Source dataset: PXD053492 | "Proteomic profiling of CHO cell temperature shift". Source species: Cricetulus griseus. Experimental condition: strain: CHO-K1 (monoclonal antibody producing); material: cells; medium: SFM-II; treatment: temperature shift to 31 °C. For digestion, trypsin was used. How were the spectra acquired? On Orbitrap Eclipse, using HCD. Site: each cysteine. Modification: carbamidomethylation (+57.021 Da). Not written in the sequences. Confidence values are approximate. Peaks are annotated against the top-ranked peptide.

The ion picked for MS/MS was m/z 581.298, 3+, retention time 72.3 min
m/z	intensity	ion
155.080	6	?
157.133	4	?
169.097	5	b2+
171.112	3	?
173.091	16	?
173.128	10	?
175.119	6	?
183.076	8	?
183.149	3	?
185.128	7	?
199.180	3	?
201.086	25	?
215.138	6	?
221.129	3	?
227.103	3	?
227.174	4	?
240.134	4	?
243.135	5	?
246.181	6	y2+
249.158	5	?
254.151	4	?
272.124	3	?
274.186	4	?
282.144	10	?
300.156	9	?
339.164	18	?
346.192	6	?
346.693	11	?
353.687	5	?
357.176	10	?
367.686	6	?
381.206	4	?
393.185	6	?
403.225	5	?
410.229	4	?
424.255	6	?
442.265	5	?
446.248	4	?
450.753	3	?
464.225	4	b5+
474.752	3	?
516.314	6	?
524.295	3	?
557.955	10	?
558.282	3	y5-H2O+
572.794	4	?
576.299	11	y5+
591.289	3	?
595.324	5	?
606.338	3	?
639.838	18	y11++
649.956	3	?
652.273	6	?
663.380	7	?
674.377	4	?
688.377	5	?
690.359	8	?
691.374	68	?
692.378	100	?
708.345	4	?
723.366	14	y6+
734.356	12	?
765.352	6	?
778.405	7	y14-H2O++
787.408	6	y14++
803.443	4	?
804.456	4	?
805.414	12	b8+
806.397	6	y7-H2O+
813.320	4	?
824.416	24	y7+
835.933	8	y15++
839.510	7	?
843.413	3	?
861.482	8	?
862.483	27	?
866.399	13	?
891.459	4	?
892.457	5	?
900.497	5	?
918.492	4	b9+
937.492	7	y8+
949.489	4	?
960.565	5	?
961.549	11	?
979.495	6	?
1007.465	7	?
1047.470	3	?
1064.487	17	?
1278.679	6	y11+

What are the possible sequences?
#1 APGTHPPFITFNSEVK 99%

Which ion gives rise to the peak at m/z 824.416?
m/z 824.416: y7+, the last 7 residues (TFNSEVK), charge 1+.

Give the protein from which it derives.
Chloride intracellular channel protein (Clic4, A0A8C2M8T3), residues 70 to 85; number of other genes with the same peptide: 1.

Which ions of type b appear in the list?
b2, b5, b8 and b9.

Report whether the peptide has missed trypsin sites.
None present.